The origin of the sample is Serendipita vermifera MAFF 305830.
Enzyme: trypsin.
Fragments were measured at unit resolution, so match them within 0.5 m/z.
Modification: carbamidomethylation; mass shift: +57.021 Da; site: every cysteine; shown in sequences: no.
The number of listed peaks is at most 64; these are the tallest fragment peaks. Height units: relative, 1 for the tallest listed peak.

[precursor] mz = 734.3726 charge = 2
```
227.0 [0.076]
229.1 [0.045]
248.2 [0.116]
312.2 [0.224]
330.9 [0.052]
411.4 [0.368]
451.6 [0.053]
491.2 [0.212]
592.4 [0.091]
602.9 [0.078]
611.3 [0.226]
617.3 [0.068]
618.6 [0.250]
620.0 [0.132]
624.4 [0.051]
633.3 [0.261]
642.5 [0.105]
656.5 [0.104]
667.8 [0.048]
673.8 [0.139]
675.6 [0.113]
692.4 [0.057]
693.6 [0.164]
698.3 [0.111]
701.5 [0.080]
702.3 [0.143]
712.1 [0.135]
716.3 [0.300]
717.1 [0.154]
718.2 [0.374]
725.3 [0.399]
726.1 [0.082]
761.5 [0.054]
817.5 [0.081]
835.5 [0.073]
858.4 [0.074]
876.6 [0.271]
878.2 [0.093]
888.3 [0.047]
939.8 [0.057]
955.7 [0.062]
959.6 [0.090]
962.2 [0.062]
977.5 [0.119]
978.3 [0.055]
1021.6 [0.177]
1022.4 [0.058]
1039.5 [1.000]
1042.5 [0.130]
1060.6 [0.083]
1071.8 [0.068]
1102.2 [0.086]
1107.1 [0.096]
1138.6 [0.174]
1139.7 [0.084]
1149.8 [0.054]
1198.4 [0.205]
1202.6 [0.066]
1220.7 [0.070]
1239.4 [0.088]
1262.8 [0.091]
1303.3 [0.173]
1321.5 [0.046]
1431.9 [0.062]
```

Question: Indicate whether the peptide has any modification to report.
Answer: The answer is no.

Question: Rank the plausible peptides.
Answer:
  DLTVYDQAATAATK | 0.99

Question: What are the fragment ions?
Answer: 248.2 y2+ +TK, 491.2 y5+ +TAA, 633.3 y7+ +AA, 761.5 y8+ +Q, 876.6 y9+ +D, 1039.5 y10+ +Y, 1138.6 y11+ +V, 229.1 b2+ +DL, 592.4 b5+ +TVY, 835.5 b7+ +DQ, 977.5 b9+ +AA, 1220.7 b12+ +TAA, 1321.5 b13+ +T, 858.4 y9-H2O+, 312.2 b3-H2O+, 411.4 b4-H2O+, 817.5 b7-H2O+, 888.3 b8-H2O+, 1060.6 b10-H2O+, 1202.6 b12-H2O+, 725.3 p-H2O++, 978.3 b9+ iso1, 1139.7 y11+ iso1

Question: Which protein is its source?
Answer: ATP-citrate synthase (M408DRAFT_13686, A0A0C3BPI3), residues 259 to 272.